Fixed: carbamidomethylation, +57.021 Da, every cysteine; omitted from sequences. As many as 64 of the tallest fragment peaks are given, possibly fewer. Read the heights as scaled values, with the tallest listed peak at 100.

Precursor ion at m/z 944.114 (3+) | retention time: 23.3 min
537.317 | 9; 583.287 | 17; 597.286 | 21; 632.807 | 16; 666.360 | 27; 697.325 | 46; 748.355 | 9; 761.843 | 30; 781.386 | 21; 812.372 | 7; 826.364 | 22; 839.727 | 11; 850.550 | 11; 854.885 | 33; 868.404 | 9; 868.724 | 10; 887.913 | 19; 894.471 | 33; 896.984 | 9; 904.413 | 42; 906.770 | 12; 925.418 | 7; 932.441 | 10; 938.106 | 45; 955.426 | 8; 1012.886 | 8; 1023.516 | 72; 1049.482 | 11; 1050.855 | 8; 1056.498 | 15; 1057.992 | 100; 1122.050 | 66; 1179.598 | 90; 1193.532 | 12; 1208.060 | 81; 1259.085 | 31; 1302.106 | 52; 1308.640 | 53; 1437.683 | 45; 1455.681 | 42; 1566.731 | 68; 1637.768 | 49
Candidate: GGLSTGDKPGGEHAEEEGVEIDESKFR (confidence 0.99)
Chemical formula: C118H184N34O47; Monoisotopic mass: 2829.3053 Da; Intensity explained: 84%; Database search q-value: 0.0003; Measured neutral mass: 2829.320 Da
Interpreted peaks:
- y(4), 537.317
- b(13)++, 597.286
- b(14)++, 632.807
- y(5), 666.360
- b(15)++, 697.325
- b(16)++, 761.843
- y(6), 781.386
- b(17)++, 826.364
- b(18)++, 854.885
- y(24)+++, 868.404
- y(15)++, 887.913
- y(7), 894.471
- b(19)++, 904.413
- prec-H2O+++, 938.106
- y(8), 1023.516
- y(19)-NH3++, 1049.482
- b(12), 1056.498
- y(19)++, 1057.992
- y(20)++, 1122.050
- y(10), 1179.598
- y(22)++, 1208.060
- y(24)++, 1302.106
- y(11), 1308.640
- y(12), 1437.683
- y(13), 1566.731
- y(14), 1637.768

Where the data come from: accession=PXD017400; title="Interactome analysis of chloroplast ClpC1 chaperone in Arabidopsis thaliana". This sample is of Arabidopsis thaliana origin. Sample conditions: material: rosette leaf, StrepTactin affinity eluate. Digest: trypsin. Source instrument: Q Exactive.